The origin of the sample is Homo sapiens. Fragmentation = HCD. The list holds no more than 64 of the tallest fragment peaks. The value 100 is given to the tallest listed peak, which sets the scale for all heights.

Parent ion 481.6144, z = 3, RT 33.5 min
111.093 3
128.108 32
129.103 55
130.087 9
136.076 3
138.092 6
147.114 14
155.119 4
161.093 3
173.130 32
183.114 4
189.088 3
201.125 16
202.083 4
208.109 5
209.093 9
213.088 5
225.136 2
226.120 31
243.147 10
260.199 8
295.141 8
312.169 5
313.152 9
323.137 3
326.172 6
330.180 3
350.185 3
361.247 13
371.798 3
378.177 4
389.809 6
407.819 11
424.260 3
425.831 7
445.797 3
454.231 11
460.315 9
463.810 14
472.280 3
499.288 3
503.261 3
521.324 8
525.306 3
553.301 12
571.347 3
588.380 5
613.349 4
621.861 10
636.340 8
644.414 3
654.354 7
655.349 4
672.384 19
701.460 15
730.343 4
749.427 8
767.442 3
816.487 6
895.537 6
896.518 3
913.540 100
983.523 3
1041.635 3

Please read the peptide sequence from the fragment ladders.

Precursor m/z 481.6144 at 3+ works out to 1441.821 Da neutral mass.

The y ions, taken from the C-terminus, build up from water plus a proton (19.018):
y1 147.114: +128.096 = K
y2 260.199: +113.085 = L/I
y3 361.247: +101.048 = T
y4 460.315: +99.068 = V
y5 588.380: +128.065 = Q
y6 701.460: +113.080 = L/I
y7 816.487: +115.027 = D
y8 913.540: +97.053 = P
y9 1041.635: +128.095 = K
Step from the final y ion to the whole peptide (MH+): 401.19 = a gap, not read here

b series, reading in from the N-terminus, initial value a proton (1.007):
b2 201.125: +200.118 = maybe L/I + S, or T + V; order not shown
b ion 983.523: +782.398 = a gap, not read here

Between the cleavages of b 201.125 and y 1041.635, by the precursor mass: 201.08 = maybe N + S; order not shown

From these steps alone: <200.118><201.08>KPDLQVTLK. Any L could be I.

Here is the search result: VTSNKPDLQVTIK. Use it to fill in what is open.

- VT: calculated 200.116, observed 200.118
- SN: calculated 201.075, observed 201.08
Whole peptide: calculated 1441.814 Da, measured 1441.821.

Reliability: 99%
Marked peaks:
- y1-H2O, 129.103
- y1-NH3, 130.087
- y1, 147.114
- int(TS-CO), 161.093
- a2, 173.130
- b2-H2O, 183.114
- int(TS), 189.088
- b2, 201.125
- int(SN), 202.083
- int(PD), 213.088
- int(NK), 243.147
- y2, 260.199
- int(SNK-H2O), 312.169
- int(PDL), 326.172
- int(SNK), 330.180
- y3, 361.247
- int(PDLQ), 454.231
- y4, 460.315
- y9++, 521.324
- int(PDLQV), 553.301
- y5-NH3, 571.347
- y5, 588.380
- y11-NH3++, 613.349
- y11++, 621.861
- int(PDLQVT), 654.354
- y12++, 672.384
- y6, 701.460
- y7, 816.487
- y8-H2O, 895.537
- y8-NH3, 896.518
- y8, 913.540
- b9, 983.523
- y9, 1041.635